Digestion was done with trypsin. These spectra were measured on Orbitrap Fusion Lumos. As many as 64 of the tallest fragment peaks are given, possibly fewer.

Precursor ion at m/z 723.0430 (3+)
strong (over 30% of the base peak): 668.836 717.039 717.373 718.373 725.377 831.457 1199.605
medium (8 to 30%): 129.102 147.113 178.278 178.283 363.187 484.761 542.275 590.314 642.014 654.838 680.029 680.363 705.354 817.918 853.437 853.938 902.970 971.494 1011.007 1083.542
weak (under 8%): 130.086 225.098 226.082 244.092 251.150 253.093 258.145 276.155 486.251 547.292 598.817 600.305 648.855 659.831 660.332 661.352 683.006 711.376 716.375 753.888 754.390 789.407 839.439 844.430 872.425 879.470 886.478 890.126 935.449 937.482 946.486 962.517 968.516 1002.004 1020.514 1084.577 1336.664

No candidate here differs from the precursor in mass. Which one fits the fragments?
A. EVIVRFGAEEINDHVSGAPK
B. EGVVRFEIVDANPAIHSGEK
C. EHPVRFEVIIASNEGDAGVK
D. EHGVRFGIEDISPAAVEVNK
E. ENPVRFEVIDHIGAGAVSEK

Answer: E
Counting the matched b and y ions gives 2 for A, 4 for B, 2 for C, 2 for D and 30 for E.

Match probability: 99%
Interpreted peaks:
129.10  y1-H2O
130.09  y1-NH3
147.11  y1
225.10  internal DH-CO
226.08  b2-H2O
244.09  b2
251.15  internal HI
253.09  internal DH
258.15  y2-H2O
276.16  y2
363.19  y3
484.76  y10(2+)
486.25  b8(2+)
542.28  y11(2+)
590.31  y6
598.82  y12(2+)
600.31  b10(2+)
642.01  y18(3+)
659.83  b11-H2O(2+)
660.33  b11-H2O(2+) M+1
661.35  y7
668.84  b11(2+)
680.03  y19(3+)
680.36  y19(3+) M+1
716.38  b12-H2O(2+)
717.04  p-H2O(3+)
717.37  p-NH3(3+)
718.37  y8
725.38  b12(2+)
753.89  b13(2+)
754.39  b13(2+) M+1
789.41  b14(2+)
817.92  b15(2+)
831.46  y9
844.43  b16-H2O(2+)
853.44  b16(2+)
853.94  b16(2+) M+1
872.43  b7
902.97  b17(2+)
937.48  b18-H2O(2+)
946.49  b18(2+)
962.52  y18(2+)
968.52  y10
971.49  b8
1002.00  b19-H2O(2+)
1011.01  b19(2+)
1083.54  y11
1084.58  b9
1199.61  b10
1336.66  b11